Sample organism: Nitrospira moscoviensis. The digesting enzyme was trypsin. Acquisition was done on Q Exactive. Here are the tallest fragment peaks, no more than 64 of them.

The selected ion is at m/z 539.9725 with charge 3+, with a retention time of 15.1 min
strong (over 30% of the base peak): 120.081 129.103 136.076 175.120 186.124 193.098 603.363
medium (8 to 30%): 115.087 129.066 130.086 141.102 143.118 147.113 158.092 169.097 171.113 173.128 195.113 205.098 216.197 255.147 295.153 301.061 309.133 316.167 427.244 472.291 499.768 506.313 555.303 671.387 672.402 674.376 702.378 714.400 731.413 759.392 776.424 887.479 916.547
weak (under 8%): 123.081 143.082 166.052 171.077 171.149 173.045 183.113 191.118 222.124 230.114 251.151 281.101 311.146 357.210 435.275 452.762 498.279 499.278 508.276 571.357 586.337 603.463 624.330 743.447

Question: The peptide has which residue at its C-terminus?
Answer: That is arginine (R).

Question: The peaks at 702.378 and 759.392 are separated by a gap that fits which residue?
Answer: Between the peaks lies a gap of 57.014, matching glycine (G), for which the residue mass is 57.021.

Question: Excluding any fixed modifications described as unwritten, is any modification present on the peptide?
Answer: The answer is no.

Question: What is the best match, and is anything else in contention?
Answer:
1. RAAQAGFGKQPAFIR, probability 0.99

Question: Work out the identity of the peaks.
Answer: 120.081 immonium F, 158.092 y1-NH3, 175.120 y1, 316.167 PAF internal, 427.244 b4, 435.275 y3, 498.279 b5, 499.278 b10-H2O(2+), 499.768 b10-NH3(2+), 506.313 y4, 508.276 b10(2+), 555.303 b6, 586.337 y5-NH3, 603.363 y5, 674.376 a7, 702.378 b7, 714.400 y6-NH3, 731.413 y6, 759.392 b8, 887.479 b9, 916.547 y8

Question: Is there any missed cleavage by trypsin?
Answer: Yes, 2: after R1 and K9.

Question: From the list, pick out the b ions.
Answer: b4, b5, b6, b7, b8, b9 and b10.

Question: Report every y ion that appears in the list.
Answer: y1, y3, y4, y5, y6 and y8.

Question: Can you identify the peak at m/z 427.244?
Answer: The peak at m/z 427.244 comes from b4, that is, the first 4 residues (RAAQ), charge 1+.